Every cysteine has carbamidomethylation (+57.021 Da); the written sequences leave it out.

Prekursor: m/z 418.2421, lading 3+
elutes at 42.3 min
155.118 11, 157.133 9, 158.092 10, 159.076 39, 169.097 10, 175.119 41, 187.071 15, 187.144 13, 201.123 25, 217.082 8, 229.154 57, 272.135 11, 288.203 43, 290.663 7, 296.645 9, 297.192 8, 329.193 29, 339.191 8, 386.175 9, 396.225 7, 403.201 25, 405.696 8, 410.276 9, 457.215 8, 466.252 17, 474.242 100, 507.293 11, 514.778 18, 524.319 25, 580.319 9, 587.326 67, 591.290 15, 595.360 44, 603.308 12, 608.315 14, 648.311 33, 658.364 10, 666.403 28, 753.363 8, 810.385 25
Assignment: KPALNAAIANNR
Confidence in the match: 99%
Close rivals: none found
Modifications: none | Formula: C53H93N19O16 | Precursor error: -0.2 ppm | Bond coverage: 8 of 11 | From protein: Type I secretion system ATPase (SPO3728, Q5LM36) | Taxon: Ruegeria pomeroyi | Precursor neutral mass: 1251.704 Da
Peak labels:
m/z 175.12: y1 +R
m/z 403.20: y3 +NN
m/z 474.24: y4 +A
m/z 587.33: y5 +I
m/z 658.36: y6 +A
m/z 297.19: b3 +KPA
m/z 410.28: b4 +L
m/z 524.32: b5 +N
m/z 595.36: b6 +A
m/z 158.09: y1-NH3
m/z 272.14: y2-NH3
m/z 386.18: y3-NH3
m/z 457.22: y4-NH3
m/z 507.29: b5-NH3
m/z 169.10: int PA
m/z 396.23: int PALN

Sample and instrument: The study covers Alteromonas macleodii and Ruegeria pomeroyi DSS-3. Recorded for this sample: strain: DSS-3; material: cells; medium: glucose + acetate. Proteins were subjected to digestion with trypsin. The data come from Orbitrap Fusion.